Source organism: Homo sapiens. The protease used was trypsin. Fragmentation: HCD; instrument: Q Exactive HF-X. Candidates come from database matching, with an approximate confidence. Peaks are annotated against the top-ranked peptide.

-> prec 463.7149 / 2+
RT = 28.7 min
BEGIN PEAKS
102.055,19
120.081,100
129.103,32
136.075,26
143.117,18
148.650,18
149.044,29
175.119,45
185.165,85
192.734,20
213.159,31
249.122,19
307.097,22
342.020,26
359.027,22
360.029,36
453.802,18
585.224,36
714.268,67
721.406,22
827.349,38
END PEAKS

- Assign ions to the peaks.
  120.081 -> imm(F), 185.165 -> a2, 714.268 -> y5, 175.119 -> y1, 827.349 -> y6, 585.224 -> y4, 213.159 -> b2, 102.055 -> imm(E)

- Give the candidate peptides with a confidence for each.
  VLEFNC(+45.99)R
Estimated probability: 0.98

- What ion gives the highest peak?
  The identity of the m/z 120.081 peak is imm(F): the immonium ion of phenylalanine.

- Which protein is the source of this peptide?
  Trifunctional purine biosynthetic protein adenosine-3 (GART, P22102), residues 286 to 292.

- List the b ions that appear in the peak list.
  b2.

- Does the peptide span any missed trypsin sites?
  No missed sites.